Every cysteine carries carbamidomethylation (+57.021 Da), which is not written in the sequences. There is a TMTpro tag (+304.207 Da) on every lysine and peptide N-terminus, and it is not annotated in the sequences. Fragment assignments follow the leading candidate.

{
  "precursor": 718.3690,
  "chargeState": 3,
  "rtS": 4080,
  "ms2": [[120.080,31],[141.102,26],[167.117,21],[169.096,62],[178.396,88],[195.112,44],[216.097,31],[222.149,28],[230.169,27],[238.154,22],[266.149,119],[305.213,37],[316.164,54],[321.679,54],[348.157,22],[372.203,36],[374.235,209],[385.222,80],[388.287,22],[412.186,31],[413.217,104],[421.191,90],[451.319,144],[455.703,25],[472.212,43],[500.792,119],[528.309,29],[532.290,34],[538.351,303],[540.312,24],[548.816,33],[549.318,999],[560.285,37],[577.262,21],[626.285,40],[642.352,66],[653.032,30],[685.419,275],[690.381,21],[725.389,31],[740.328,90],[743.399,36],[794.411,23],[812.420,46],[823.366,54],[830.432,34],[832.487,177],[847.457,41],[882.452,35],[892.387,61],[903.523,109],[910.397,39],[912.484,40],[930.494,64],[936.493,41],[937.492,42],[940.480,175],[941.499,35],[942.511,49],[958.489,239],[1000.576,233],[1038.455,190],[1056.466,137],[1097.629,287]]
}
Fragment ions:
* 451.32 = y(1) +K
* 538.35 = y(2) +S
* 685.42 = y(3) +F
* 832.49 = y(4) +F
* 903.52 = y(5) +A
* 1000.58 = y(6) +P
* 500.79 = y(6) 2+
* 1097.63 = y(7) +P
* 549.32 = y(7) 2+
* 472.21 = b(1) +S[Phospho]
* 626.29 = b(3) +PG
* 740.33 = b(4) +N
* 1056.47 = b(7) +TSQ
* 540.31 = y(7)-H2O 2+
* 528.31 = b(3)-H3PO4
* 642.35 = b(4)-H3PO4
* 743.40 = b(5)-H3PO4
* 823.37 = b(5)-H2O
* 830.43 = b(6)-H3PO4
* 910.40 = b(6)-H2O
* 958.49 = b(7)-H3PO4
* 1038.46 = b(7)-H2O
* 141.10 = PA-CO internal
* 167.12 = PP-CO internal
* 169.10 = PA internal
* 195.11 = PP internal
* 216.10 = NT internal
* 266.15 = PPA internal
* 316.16 = PAF internal
* 413.22 = PPAF internal
* 560.29 = PPAFF internal
* 120.08 = Imm-F
* 305.21 = whole tag
Peptide call: S[Phospho]PGNTSQPPAFFSK
Confidence: 0.99
Also possible: none
Mods: phosphorylation on S1 | Theoretical neutral mass: 2152.0851 Da | Bond coverage: 10 of 13 | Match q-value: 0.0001 | Protein's organism: Homo sapiens | Measured neutral mass: 2152.085 Da

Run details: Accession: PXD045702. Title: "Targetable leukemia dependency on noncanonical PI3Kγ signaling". The sample was obtained from Homo sapiens. Sample details: extract: phosphopeptide enrichment (Fe-NTA). Enzymatic digestion was performed using trypsin. Precursors were fragmented using HCD; instrument: Orbitrap Fusion Lumos.